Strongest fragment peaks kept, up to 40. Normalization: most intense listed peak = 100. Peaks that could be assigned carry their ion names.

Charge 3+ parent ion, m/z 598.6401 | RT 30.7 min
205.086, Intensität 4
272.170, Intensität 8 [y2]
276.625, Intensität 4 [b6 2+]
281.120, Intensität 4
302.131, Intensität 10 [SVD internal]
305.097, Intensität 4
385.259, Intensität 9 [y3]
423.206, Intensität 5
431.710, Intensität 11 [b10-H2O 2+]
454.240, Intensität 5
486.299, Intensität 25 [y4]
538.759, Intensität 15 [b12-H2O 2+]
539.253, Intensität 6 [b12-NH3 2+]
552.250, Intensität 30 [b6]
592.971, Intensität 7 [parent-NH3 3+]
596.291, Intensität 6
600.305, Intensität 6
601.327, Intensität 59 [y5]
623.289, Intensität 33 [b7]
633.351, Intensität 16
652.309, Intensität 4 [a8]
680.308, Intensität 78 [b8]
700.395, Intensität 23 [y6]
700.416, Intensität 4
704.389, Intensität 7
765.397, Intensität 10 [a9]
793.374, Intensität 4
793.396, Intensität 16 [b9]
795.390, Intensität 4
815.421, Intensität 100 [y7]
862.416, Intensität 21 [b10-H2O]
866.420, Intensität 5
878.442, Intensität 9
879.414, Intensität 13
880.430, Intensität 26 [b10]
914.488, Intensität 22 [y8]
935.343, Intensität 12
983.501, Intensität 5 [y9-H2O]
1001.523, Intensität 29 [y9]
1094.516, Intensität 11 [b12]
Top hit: HVGSNGAGLSVDVDTIPR
Confidence: near certain
Close rivals: none
Modified residues: none | Elemental formula: C75H124N24O27 | Explained intensity: 84% | Cleavages seen: 11 of 17 | Source protein: TonB-dependent outer membrane receptor ChvT (chvT, A0A0H3CCA6) | Protein positions: 129-146 | Species: Caulobacter vibrioides | Order taken from the database: H1-G6, P17-R18

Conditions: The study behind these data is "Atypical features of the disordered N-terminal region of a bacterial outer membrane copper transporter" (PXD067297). The sample is from Caulobacter vibrioides NA1000. Sample details: strain: NA1000; medium: PYE. The digestion used trypsin. The instrument used was timsTOF Pro.